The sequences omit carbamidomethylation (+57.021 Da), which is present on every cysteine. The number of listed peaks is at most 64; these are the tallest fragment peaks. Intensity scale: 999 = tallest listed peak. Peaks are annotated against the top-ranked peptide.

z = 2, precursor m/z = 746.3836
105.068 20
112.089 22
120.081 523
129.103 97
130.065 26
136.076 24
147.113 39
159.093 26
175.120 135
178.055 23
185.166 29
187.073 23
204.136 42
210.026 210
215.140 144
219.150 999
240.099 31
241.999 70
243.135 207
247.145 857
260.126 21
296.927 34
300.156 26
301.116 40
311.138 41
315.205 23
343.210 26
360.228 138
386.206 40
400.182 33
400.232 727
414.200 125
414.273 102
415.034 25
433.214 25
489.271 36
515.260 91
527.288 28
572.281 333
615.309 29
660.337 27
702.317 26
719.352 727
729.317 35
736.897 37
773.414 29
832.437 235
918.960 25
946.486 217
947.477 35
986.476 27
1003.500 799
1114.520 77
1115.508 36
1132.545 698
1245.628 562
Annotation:
a2+: 219.150
b2+: 247.145
y10+: 1003.500
y4+: 400.232
y7+: 719.352
y11+: 1132.545
y12+: 1245.628
immonium F: 120.081
y6+: 572.281
y8+: 832.437
y9+: 946.486
internal IE: 243.135
internal IE-CO: 215.140
b3+: 360.228
y1+: 175.120
internal IEGN: 414.200
y5+: 515.260
internal EGN: 301.116
b4+: 489.271
y11-NH3+: 1115.508
y10-NH3+: 986.476
b6+: 660.337
internal IEG: 300.156
y7-NH3+: 702.317
y3+: 343.210
internal IFGD: 433.214
internal EG: 187.073
immonium R-NH3: 112.089
First choice: FVIEGNIFGDGPAR, secure
Calculated monoisotopic mass: 1490.7518 Da | Bonds covered: 11 of 13 | Precursor neutral mass: 1490.753 Da

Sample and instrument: Digest: trypsin. Spectra were acquired on Q Exactive.